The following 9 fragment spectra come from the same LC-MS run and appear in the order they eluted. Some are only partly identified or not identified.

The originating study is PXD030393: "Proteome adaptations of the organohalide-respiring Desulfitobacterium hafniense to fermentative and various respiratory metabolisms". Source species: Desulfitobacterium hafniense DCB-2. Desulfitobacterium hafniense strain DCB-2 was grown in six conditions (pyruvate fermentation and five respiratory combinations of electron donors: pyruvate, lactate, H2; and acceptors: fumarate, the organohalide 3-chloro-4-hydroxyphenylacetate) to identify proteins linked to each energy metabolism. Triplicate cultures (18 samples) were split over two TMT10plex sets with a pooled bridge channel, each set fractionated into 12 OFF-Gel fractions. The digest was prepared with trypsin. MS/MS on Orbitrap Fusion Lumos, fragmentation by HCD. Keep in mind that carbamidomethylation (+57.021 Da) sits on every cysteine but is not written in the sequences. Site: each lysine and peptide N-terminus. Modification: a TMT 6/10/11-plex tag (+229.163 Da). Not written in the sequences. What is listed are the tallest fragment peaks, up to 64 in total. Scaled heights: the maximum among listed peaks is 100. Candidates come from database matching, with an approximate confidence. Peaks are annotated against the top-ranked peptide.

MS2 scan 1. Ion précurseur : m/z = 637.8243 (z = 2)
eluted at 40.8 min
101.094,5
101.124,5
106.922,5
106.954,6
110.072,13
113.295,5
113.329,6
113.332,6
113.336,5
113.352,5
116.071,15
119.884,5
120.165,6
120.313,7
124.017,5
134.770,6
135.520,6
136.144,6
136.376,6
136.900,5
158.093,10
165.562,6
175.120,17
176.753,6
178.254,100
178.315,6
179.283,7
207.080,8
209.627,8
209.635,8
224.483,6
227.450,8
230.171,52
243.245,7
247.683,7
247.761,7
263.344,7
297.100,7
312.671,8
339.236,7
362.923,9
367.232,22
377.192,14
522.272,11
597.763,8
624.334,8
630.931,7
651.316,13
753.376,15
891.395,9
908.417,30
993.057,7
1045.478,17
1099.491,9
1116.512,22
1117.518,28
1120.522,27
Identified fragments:
m/z 175.120: y1 +R
m/z 522.272: y4 +IM(diox)A
m/z 651.316: y5 +E
m/z 908.417: y7 +QE
m/z 367.232: b1 +H
m/z 624.334: b3 +QE
m/z 753.376: b4 +E
m/z 377.192: b4(2+)
m/z 158.093: y1-NH3
m/z 891.395: y7-NH3
m/z 339.236: a1
m/z 110.072: imm H
m/z 230.171: tag ion
Sequences that fit:
1. HQEEIM(diox)AR, probability 0.85
2. anything else, probability 0.15
Cleavages seen: 4 of 7 | Source protein: 3-dehydroquinate synthase (aroB, B8FQ90)

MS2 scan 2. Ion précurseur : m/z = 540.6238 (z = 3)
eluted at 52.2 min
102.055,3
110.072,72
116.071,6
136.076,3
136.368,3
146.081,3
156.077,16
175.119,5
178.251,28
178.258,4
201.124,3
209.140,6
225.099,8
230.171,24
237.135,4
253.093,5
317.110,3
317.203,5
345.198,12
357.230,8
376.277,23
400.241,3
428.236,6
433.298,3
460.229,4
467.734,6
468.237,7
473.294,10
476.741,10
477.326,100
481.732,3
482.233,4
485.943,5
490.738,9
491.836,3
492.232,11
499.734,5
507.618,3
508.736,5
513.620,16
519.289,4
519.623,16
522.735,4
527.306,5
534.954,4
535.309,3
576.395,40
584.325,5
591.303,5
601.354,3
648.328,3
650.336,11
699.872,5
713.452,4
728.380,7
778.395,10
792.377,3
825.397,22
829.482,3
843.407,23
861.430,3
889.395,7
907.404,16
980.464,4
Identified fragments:
m/z 376.277: y1 +K
m/z 477.326: y2 +T
m/z 576.395: y3 +V
m/z 713.452: y4 +H
m/z 357.230: y4(2+)
m/z 345.198: b1 +D
m/z 792.377: b5
m/z 907.404: b6 +D
m/z 522.735: b7(2+) +H
m/z 889.395: b6-H2O
m/z 317.203: a1
m/z 201.124: int(VT)
m/z 209.140: int(HV-CO)
m/z 225.099: int(DH-CO)
m/z 237.135: int(HV)
m/z 253.093: int(DH)
m/z 110.072: imm H
m/z 230.171: tag ion
Sequences that fit:
1. DM(diox)VGQDHVTK, probability 0.85
2. anything else, probability 0.15
Cleavages seen: 6 of 9 | Source protein: DNA-directed DNA polymerase (Dhaf_0050, B8FY14)

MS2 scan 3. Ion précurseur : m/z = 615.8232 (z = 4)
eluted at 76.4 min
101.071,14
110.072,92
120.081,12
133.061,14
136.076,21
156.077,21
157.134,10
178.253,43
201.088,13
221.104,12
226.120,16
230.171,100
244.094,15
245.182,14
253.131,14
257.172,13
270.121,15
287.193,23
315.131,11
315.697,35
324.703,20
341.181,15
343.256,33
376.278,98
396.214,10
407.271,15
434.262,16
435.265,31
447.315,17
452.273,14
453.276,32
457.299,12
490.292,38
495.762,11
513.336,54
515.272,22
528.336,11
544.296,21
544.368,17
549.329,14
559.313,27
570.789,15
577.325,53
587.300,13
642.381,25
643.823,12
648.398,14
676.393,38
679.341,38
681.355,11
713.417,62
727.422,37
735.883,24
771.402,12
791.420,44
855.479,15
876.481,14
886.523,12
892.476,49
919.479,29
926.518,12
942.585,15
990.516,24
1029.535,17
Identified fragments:
m/z 376.278: y1 +K
m/z 513.336: y2 +H
m/z 257.172: y2(2+)
m/z 642.381: y3 +E
m/z 713.417: y4 +A
m/z 876.481: y5 +Y
m/z 1029.535: y6 +H(ox)
m/z 515.272: y6(2+)
m/z 643.823: y8(2+) +EQ
m/z 679.341: y9(2+) +A
m/z 735.883: y10(2+) +L
m/z 771.402: y11(2+) +A
m/z 343.256: b1 +L
m/z 490.292: b2 +M(ox)
m/z 577.325: b3 +S
m/z 676.393: b4 +V
m/z 791.420: b5 +D
m/z 919.479: b6 +Q
m/z 990.516: b7 +A
m/z 570.789: y7-NH3(2+)
m/z 559.313: b3-H2O
m/z 727.422: b5-CH4SO
m/z 855.479: b6-CH4SO
m/z 926.518: b7-CH4SO
m/z 549.329: a3
m/z 648.398: a4
m/z 201.088: int(AE)
m/z 244.094: int(DQ)
m/z 315.131: int(DQA)
m/z 101.071: imm Q
m/z 110.072: imm H
m/z 136.076: imm Y
m/z 230.171: tag ion
Sequences that fit:
1. LM(ox)SVDQALAEQH(ox)YAEHK, probability 0.70
2. anything else, probability 0.30

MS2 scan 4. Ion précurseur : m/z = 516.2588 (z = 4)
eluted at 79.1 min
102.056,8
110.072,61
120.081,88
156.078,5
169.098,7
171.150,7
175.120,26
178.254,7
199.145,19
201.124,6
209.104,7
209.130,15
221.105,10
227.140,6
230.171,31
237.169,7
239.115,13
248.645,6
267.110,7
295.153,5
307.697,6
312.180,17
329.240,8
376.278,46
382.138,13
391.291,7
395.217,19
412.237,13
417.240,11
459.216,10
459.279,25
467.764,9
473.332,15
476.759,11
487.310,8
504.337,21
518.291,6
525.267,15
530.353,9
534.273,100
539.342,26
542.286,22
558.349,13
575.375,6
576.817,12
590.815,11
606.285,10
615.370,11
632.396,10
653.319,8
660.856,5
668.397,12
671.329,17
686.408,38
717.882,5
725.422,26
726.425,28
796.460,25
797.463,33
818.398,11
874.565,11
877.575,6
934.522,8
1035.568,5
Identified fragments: none made
Sequences that fit: none found

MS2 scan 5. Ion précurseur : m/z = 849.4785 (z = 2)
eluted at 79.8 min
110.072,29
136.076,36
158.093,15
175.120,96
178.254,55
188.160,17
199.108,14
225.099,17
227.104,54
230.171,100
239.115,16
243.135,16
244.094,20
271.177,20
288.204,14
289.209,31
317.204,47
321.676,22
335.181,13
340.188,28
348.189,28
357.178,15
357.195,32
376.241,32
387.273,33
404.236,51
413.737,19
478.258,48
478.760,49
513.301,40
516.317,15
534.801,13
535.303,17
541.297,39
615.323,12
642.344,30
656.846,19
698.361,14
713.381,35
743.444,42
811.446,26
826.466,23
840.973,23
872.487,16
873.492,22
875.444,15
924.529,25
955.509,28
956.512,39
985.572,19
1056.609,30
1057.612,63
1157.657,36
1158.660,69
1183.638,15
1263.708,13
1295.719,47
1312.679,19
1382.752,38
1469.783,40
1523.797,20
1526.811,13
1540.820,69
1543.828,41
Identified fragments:
m/z 175.120: y1 +R
m/z 288.204: y2 +L
m/z 387.273: y3 +V
m/z 516.317: y4 +E
m/z 743.444: y6 +LN
m/z 872.487: y7 +E
m/z 985.572: y8 +L
m/z 1056.609: y9 +A
m/z 1157.657: y10 +T
m/z 317.204: b1 +S
m/z 404.236: b2 +S
m/z 541.297: b3 +H
m/z 642.344: b4 +T
m/z 713.381: b5 +A
m/z 826.466: b6 +L
m/z 413.737: b6(2+)
m/z 955.509: b7 +E
m/z 478.258: b7(2+)
m/z 534.801: b8(2+) +L
m/z 158.093: y1-NH3
m/z 271.177: y2-NH3
m/z 289.209: a1
m/z 376.241: a2
m/z 513.301: a3
m/z 225.099: int(SH)
m/z 239.115: int(HT)
m/z 243.135: int(LE)
m/z 244.094: int(NE)
m/z 357.178: int(ELN)
m/z 110.072: imm H
m/z 230.171: tag ion
m/z 478.760: b7(2+) iso1
m/z 535.303: b8(2+) iso1
Sequences that fit:
1. SSHTALELNEVLR, probability 0.99
Cleavages seen: 12 of 12 | Source protein: Carboxyl-terminal protease (Dhaf_4739, B8FYY2)

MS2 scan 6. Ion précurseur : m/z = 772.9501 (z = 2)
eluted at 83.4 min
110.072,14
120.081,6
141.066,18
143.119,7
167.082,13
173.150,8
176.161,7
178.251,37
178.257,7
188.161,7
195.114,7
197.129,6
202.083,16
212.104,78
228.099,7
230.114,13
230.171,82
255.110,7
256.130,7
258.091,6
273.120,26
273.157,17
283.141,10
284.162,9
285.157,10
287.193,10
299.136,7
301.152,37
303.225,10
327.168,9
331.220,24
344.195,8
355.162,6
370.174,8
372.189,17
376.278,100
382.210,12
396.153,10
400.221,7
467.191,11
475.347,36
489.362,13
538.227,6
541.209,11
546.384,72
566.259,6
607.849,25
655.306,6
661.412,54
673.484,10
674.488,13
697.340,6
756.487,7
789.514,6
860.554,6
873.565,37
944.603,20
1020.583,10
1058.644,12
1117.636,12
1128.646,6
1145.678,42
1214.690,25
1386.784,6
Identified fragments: none made
Sequences that fit: no peptide assigned

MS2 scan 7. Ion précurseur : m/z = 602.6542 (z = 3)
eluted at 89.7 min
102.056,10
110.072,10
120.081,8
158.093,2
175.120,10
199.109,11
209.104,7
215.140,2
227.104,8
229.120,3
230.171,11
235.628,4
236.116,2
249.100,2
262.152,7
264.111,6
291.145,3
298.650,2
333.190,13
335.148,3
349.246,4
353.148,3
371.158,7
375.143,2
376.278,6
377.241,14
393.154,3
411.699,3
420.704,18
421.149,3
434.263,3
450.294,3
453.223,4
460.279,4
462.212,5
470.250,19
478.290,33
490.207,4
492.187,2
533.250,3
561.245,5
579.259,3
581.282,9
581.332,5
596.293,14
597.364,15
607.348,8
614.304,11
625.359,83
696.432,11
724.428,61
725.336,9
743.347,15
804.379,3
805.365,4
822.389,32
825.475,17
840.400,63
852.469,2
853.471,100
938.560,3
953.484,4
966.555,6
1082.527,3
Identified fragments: none made
Sequences that fit: unidentified

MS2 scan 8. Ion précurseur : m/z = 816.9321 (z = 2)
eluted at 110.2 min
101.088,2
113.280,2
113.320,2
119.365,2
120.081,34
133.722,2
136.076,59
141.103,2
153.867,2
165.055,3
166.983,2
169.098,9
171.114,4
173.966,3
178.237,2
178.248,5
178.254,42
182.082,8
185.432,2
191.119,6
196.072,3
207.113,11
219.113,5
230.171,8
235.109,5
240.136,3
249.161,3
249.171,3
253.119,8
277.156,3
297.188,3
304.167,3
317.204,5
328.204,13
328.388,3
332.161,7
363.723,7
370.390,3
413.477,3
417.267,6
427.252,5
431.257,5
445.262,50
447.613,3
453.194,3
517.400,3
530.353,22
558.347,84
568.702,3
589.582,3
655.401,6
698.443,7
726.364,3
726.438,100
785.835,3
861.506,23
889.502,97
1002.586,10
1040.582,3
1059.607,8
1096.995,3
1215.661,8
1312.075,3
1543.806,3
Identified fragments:
m/z 182.082: y1 +Y
m/z 253.119: y2 +A
m/z 317.204: b1 +S
m/z 445.262: b2 +Q
m/z 558.347: b3 +I
m/z 655.401: b4 +P
m/z 726.438: b5 +A
m/z 889.502: b6 +Y
m/z 1002.586: b7 +L
m/z 1059.607: b8 +G
m/z 235.109: y2-H2O
m/z 427.252: b2-H2O
m/z 1215.661: b10-H2O
m/z 417.267: a2
m/z 530.353: a3
m/z 698.443: a5
m/z 861.506: a6
m/z 141.103: int(PA-CO)
m/z 169.098: int(PA)
m/z 171.114: int(LG)
m/z 191.119: int(FA-CO)
m/z 219.113: int(FA)
m/z 249.161: int(YL-CO)
m/z 277.156: int(YL)
m/z 332.161: int(PAY)
m/z 120.081: imm F
m/z 136.076: imm Y
m/z 230.171: tag ion
Sequences that fit:
1. SQIPAYLGSSFAY, probability 0.99
Cleavages seen: 10 of 12 | Source protein: Uracil-xanthine permease (Dhaf_3856, B8FS84)

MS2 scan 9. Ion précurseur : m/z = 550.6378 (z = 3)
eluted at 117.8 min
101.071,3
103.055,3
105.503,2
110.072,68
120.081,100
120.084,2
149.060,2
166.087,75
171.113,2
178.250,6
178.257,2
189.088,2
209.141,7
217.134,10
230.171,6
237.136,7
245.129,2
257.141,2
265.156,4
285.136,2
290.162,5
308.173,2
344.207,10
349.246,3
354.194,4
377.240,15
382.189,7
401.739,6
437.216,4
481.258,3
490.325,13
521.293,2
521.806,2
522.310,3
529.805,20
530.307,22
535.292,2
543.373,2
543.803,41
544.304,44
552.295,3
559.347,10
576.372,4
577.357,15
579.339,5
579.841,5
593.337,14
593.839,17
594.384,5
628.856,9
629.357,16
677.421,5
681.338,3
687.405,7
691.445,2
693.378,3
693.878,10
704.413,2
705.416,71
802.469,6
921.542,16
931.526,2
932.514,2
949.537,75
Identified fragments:
m/z 166.087: y1 +F
m/z 265.156: y2 +V
m/z 377.240: b1 +F
m/z 490.325: b2 +L
m/z 577.357: b3 +S
m/z 705.416: b4 +Q
m/z 802.469: b5 +P
m/z 949.537: b6 +F
m/z 543.803: b7(2+) +H
m/z 593.337: b8(2+) +V
m/z 628.856: b9(2+) +A
m/z 693.378: b10(2+) +E
m/z 559.347: b3-H2O
m/z 687.405: b4-H2O
m/z 931.526: b6-H2O
m/z 932.514: b6-NH3
m/z 535.292: b7-NH3(2+)
m/z 349.246: a1
m/z 677.421: a4
m/z 921.542: a6
m/z 171.113: int(VA)
m/z 209.141: int(HV-CO)
m/z 217.134: int(PF-CO)
m/z 237.136: int(HV)
m/z 245.129: int(PF)
m/z 257.141: int(FH-CO)
m/z 285.136: int(FH)
m/z 308.173: int(HVA)
m/z 382.189: int(PFH)
m/z 437.216: int(HVAE)
m/z 481.258: int(PFHV)
m/z 552.295: int(PFHVA)
m/z 681.338: int(PFHVAE)
m/z 101.071: imm Q
m/z 110.072: imm H
m/z 120.081: imm F
m/z 230.171: tag ion
m/z 544.304: b7(2+) iso1
m/z 593.839: b8(2+) iso1
Sequences that fit:
1. FLSQPFHVAEVF, probability 0.99
Cleavages seen: 11 of 11 | Source protein: ATP synthase subunit beta (atpD, B8FZ34)